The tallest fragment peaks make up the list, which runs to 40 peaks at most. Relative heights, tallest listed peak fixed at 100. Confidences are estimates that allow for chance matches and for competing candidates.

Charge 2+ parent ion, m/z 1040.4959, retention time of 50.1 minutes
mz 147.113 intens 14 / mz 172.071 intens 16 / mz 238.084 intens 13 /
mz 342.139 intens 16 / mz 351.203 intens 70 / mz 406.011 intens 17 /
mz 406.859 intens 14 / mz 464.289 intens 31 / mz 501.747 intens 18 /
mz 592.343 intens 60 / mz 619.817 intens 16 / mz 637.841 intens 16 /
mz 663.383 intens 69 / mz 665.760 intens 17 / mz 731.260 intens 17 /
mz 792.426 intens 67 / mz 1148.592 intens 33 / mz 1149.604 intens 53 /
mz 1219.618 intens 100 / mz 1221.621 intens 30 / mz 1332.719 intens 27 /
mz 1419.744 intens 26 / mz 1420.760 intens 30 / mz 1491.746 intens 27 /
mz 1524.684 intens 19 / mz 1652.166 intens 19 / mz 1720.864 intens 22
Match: GNTSDDASLADQIEAGAIGFK, high
PTMs: none | Formula: C87H138N24O35 | Calculated mass: 2078.9756 Da | Error: +0.8 ppm | Explained intensity: 66% | Cleavages seen: 12 of 20 | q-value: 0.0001 | Protein match: Urease subunit beta (ureB, B7U8J3) | Residues: 199-219 | Observed mass: 2078.977 Da
Ions assigned:
mz 147.113 intens 14 <y1> / mz 172.071 intens 16 <b2> / mz 238.084 intens 13 <unknown> /
mz 342.139 intens 16 <b4-H2O> / mz 351.203 intens 70 <y3> / mz 406.011 intens 17 <unknown> /
mz 406.859 intens 14 <unknown> / mz 464.289 intens 31 <y4> / mz 501.747 intens 18 <unknown> /
mz 592.343 intens 60 <y6> / mz 619.817 intens 16 <unknown> / mz 637.841 intens 16 <unknown> /
mz 663.383 intens 69 <y7> / mz 665.760 intens 17 <unknown> / mz 731.260 intens 17 <b8-NH3> /
mz 792.426 intens 67 <y8> / mz 1148.592 intens 33 <y11> / mz 1149.604 intens 53 <unknown> /
mz 1219.618 intens 100 <y12> / mz 1221.621 intens 30 <unknown> / mz 1332.719 intens 27 <y13> /
mz 1419.744 intens 26 <y14> / mz 1420.760 intens 30 <unknown> / mz 1491.746 intens 27 <unknown> /
mz 1524.684 intens 19 <unknown> / mz 1652.166 intens 19 <unknown> / mz 1720.864 intens 22 <y17>

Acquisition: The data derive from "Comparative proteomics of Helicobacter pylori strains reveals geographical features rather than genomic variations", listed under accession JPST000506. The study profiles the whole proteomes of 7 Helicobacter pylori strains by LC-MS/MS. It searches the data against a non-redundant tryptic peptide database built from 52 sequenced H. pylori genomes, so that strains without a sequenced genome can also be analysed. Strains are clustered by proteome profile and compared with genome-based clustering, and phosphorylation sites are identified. The sample: organism: Helicobacter pylori. The digesting enzyme was trypsin.